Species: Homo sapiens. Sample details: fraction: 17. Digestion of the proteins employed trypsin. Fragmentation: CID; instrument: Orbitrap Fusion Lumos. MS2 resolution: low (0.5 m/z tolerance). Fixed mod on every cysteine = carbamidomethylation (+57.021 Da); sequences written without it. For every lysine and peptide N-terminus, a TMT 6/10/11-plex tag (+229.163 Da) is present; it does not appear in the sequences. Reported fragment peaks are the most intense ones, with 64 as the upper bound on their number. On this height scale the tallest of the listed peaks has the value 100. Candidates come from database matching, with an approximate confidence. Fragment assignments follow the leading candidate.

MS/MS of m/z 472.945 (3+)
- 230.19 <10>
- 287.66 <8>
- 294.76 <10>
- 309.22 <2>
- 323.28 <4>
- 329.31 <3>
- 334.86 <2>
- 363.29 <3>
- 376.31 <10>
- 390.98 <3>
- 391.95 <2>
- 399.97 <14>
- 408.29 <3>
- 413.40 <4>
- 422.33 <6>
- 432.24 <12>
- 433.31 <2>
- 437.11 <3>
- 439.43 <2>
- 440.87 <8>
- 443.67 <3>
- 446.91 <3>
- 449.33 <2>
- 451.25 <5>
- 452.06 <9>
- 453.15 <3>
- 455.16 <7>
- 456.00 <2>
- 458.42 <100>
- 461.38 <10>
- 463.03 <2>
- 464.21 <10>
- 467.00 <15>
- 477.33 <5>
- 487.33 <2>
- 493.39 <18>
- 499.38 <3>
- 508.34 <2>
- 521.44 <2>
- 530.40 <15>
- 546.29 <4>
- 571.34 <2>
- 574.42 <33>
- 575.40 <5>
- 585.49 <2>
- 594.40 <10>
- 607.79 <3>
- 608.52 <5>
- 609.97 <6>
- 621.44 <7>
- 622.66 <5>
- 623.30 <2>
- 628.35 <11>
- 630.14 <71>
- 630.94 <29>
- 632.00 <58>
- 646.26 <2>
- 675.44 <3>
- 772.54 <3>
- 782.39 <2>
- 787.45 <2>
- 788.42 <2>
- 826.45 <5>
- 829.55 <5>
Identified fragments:
376.31 y1 +K
477.33 y2 +T
574.42 y3 +P
287.66 y3(2+)
675.44 y4 +T
772.54 y5 +P
829.55 y6 +G
493.39 y7(2+) +R
432.24 b2 +SD
294.76 b3(2+) +R
422.33 b6(2+) +GPT
521.44 b8(2+) +PT
467.00 precursor-18(3+)
433.31 b2 isotope
575.40 y3 isotope
Putative IDs:
  SDRGPTPTK [high, 99%]
Chemical formula: C55[13C]8H107N15[15N]2O19
Calculated monoisotopic mass: 1415.8138 Da
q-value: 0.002
From protein: Signal-induced proliferation-associated 1-like protein 1 (SIPA1L1, O43166)
Organism: Homo sapiens